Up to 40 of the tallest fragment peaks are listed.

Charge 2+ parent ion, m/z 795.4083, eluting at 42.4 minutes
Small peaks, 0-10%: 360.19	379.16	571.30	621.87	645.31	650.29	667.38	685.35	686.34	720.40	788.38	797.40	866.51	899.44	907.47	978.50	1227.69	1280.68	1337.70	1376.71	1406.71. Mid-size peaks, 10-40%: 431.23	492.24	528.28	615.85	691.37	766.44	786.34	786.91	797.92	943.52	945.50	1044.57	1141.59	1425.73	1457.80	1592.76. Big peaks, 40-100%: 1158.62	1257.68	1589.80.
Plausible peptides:
#1 YPVAFLIHGGPQGSF 0.99
Mods: none
Formula: C77H108N18O19
Precursor mass error: -1.1 ppm
Matched intensity: 32%
Bond coverage: 7 of 14
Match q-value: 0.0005
Organism: Caulobacter vibrioides
Observed mass: 1588.802 Da
Cleavage: one end was not made by the enzyme
Residues whose order the peaks leave open: Y1-V3, F5-L6, H8-G10, P11-Q12, S14-F15
Fragment ions: 786.34 (y8+); 899.44 (y9+); 360.19 (b3+); 431.23 (b4+); 691.37 (b6+); 528.28 (b10++); 1280.68 (b12+); 1337.70 (b13+); 1141.59 (y11-H2O+); 571.30 (y11-H2O++); 1406.71 (b14-H2O+); 786.91 (parent-NH3++); 1589.80 (parent+)

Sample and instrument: The sample was obtained from Caulobacter vibrioides NA1000. Cleavage enzyme: trypsin. The measurements were made on timsTOF Pro.